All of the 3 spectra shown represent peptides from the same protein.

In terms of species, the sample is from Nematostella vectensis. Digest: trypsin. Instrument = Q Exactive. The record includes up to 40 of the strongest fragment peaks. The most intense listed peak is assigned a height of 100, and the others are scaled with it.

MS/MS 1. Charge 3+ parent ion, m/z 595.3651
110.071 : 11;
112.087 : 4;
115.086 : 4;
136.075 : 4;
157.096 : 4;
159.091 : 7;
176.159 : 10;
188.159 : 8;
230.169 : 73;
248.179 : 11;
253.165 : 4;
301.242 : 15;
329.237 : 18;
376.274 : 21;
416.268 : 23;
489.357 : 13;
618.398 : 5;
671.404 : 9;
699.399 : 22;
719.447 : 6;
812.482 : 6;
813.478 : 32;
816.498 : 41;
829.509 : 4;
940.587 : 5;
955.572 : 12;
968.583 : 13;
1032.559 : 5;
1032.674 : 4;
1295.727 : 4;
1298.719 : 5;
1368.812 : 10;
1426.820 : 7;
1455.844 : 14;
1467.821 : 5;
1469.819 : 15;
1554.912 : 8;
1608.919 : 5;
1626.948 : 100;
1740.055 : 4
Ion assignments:
y_1 +K[TMT6plex]	376.274
y_2 +L	489.357
y_3 +E	618.398
y_4 +T	719.447
y_5 +P	816.498
y_9	1368.812
y_10 +S	1455.844
b_1 +[TMT6plex]-V	329.237
b_2 +S	416.268
b_4 +PW	699.399
b_5 +I	812.482
b_6 +R	968.583
b_9 +PTE	1295.727
y_6-NH3	955.572
a_1	301.242
a_4	671.404
a_6	940.587
immonium R-NH3	112.087
immonium W	159.091
intact tag	230.169
Top candidate: [TMT6plex]-VSPWIRPTELK[TMT6plex] (confidence 0.99)

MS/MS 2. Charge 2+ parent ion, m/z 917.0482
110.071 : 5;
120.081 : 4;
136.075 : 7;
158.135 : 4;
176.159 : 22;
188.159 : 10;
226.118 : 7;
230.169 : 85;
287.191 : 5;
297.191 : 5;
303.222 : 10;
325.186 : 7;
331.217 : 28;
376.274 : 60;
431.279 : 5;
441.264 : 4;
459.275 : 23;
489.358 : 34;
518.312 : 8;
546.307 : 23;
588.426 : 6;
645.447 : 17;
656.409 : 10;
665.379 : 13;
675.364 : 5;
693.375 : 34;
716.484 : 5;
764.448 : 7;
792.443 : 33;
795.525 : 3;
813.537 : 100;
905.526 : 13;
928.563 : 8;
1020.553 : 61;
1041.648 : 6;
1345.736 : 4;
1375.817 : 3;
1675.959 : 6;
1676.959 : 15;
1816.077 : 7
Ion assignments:
y_1 +K[TMT6plex]	376.274
y_2 +L	489.358
y_3 +V	588.426
y_4 +G	645.447
y_5 +A	716.484
y_6 +P	813.537
y_7 +D	928.563
y_8 +L	1041.648
b_1 +[TMT6plex]-T	331.217
b_2 +Q	459.275
b_3 +S	546.307
b_4 +F	693.375
b_5 +V	792.443
b_6 +L	905.526
b_7 +D	1020.553
b_2-H2O	441.264
b_4-H2O	675.364
a_1	303.222
a_2	431.279
a_3	518.312
a_4	665.379
a_5	764.448
internal-PAG	226.118
internal-PAGV	325.186
immonium F	120.081
intact tag	230.169
Top candidate: [TMT6plex]-TQSFVLDPAGVLK[TMT6plex] (confidence 0.99)

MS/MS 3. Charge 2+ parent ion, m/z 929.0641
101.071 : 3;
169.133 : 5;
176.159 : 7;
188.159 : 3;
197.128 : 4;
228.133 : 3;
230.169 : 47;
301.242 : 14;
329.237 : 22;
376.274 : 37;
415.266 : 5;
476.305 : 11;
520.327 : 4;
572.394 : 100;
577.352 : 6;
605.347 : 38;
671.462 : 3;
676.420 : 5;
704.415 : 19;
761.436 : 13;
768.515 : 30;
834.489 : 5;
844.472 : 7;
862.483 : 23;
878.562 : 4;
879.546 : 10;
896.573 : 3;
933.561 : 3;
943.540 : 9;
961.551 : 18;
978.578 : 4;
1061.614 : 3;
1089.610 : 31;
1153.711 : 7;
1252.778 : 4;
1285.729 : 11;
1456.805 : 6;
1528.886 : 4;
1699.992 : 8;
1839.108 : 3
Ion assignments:
y_1 +K[TMT6plex]	376.274
y_3 +PV	572.394
y_4 +V	671.462
y_5 +P	768.515
y_6 +Q	896.573
y_9 +GTV	1153.711
y_9²⁺	577.352
y_10 +V	1252.778
y_12 +FE	1528.886
b_1 +[TMT6plex]-V	329.237
b_2 +F	476.305
b_3 +E	605.347
b_4 +V	704.415
b_5 +G	761.436
b_6 +T	862.483
b_7 +V	961.551
b_8 +Q	1089.610
b_10 +PV	1285.729
y_6-NH3	879.546
b_6-H2O	844.472
b_7-H2O	943.540
a_1	301.242
a_4	676.420
a_6	834.489
a_7	933.561
a_8	1061.614
internal-PV-CO	169.133
internal-PV	197.128
internal-VQ	228.133
immonium Q	101.071
intact tag	230.169
Top candidate: [TMT6plex]-VFEVGTVQPVPVK[TMT6plex] (confidence 0.99)

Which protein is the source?
Complement component C3 (NvC3-1, B9X080).